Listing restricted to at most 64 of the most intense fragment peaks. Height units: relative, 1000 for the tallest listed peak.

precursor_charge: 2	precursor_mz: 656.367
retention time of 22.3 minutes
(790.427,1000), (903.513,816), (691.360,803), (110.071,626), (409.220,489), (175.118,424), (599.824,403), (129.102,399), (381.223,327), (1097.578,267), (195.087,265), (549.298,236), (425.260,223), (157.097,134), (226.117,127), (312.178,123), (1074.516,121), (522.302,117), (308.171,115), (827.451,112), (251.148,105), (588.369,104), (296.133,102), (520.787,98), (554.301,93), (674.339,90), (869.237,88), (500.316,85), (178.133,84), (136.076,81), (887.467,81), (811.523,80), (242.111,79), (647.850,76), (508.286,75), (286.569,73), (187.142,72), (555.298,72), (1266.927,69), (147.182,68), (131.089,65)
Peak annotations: 110.07 immonium H; 175.12 y1; 187.14 a2; 195.09 GH internal; 251.15 HL internal; 296.13 TGH internal; 308.17 GHL internal; 312.18 y2; 381.22 a4; 409.22 b4; 425.26 y3; 520.79 y8^2; 522.30 b5; 549.30 y9^2; 554.30 y4; 599.82 y10^2; 647.85 precursor-17^2; 674.34 y5-17; 691.36 y5; 790.43 y6; 887.47 b8; 903.51 y7; 1097.58 y9
Candidates:
1. ITGHLVHELHR [very high]
Mods: none
Explained intensity: 78%
Bonds covered: 10 of 10
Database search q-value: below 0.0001
Precursor neutral mass: 1310.719 Da
Residues whose order the peaks leave open: none

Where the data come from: Origin (species): Mytilus edulis. Sample conditions: material: digestive gland mitochondria; extract: phosphoprotein enrichment; treatment: hypoxia-reoxygenation (10 min anoxia, 15 min reoxygenation). Proteins were cut into peptides with trypsin. Spectra were acquired on Q Exactive.